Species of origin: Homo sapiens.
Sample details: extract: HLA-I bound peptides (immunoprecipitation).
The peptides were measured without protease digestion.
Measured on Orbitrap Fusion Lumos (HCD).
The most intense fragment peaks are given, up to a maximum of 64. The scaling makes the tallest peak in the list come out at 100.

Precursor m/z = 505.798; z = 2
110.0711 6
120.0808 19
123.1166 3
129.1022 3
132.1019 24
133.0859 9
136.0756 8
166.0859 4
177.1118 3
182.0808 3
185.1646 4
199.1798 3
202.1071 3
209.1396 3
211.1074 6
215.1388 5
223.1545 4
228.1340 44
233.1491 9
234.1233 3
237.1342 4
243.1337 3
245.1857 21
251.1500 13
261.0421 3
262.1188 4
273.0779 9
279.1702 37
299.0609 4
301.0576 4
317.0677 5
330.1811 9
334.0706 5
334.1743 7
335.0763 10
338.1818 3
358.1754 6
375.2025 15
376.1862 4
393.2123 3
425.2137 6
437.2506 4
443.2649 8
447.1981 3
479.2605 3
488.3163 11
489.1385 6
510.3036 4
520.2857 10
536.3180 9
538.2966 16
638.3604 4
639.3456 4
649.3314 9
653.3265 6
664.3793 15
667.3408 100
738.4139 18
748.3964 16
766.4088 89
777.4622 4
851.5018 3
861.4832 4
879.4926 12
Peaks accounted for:
132.10,y1 +I
245.19,y2 +L
251.15,b2 +HL
338.18,b3 +S
425.21,b4 +S
538.30,b5 +I
667.34,b6 +E
334.17,b6(2+)
766.41,b7 +V
879.49,b8 +L
520.29,b5-H2O
649.33,b6-H2O
748.40,b7-H2O
861.48,b8-H2O
223.15,a2
510.30,a5
639.35,a6
738.41,a7
851.50,a8
215.14,int(IE-CO)
243.13,int(IE)
110.07,imm(H)
Peptide matches:
#1 HLSSIEVLI [99%]
Calculated mass: 1009.5808 Da
Bonds covered: 7 of 8
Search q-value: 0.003
Protein match: Probable ATP-dependent RNA helicase DDX27 (DDX27, Q96GQ7)
Position in protein: 330-338
Protein's organism: Homo sapiens
Stretches of unproven order: H1-L2